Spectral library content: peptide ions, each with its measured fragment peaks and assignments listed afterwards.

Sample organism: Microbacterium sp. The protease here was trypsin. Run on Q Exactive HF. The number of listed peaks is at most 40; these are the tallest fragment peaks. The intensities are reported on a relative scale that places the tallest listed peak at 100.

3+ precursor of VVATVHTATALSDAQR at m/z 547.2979
113.072[3]
129.103[11]
130.087[2]
131.081[11]
136.076[2]
141.066[2]
147.113[3]
157.134[10] = internal AL-CO
159.076[11]
171.149[100] = a2
173.092[6] = internal AT
175.119[18] = y1
185.129[8] = internal AL
199.144[29] = b2
218.150[8]
237.136[6] = internal VH
239.115[7] = internal HT
254.150[5]
286.150[3] = y2-NH3
338.184[2] = internal TVH
353.220[2] = b4-H2O
374.215[23] = y3
381.229[5]
409.221[8] = internal ATVH
489.240[11] = y4
510.264[3]
563.302[2]
576.273[27] = y5
581.308[2]
607.369[2]
664.347[2]
689.358[8] = y6
708.372[2]
760.396[12] = y7
861.440[14] = y8
862.464[3]
932.484[21] = y9
1015.530[2]
1033.530[31] = y10
1170.588[6] = y11
Match confidence: 0.99

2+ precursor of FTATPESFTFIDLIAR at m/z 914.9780
130.050[2]
145.097[4] = internal TA-CO
173.092[11] = internal TA
175.119[5] = y1
176.107[12]
199.108[9] = internal TP
221.128[18] = a2
227.103[12] = internal PE
231.113[27] = b2-H2O
246.157[5] = y2
249.123[19] = b2
256.129[5] = internal TAT-H2O
274.139[4] = internal TAT
302.150[28] = b3-H2O
314.134[6] = internal PES
320.160[5] = b3
359.239[3] = y3
375.202[2]
376.186[5] = internal FID
377.184[2]
393.213[3] = a4
403.197[7] = b4-H2O
421.208[7] = b4
472.324[14] = y4
587.351[6] = y5
700.436[5] = y6
705.380[3]
847.501[7] = y7
948.552[11] = y8
1095.621[6] = y9
1096.622[10]
1182.653[11] = y10
1183.654[20]
1311.697[4] = y11
1312.696[9]
1391.740[4]
1408.747[31] = y12
1409.750[100]
1510.800[7]
1581.840[7]
Match confidence: 0.99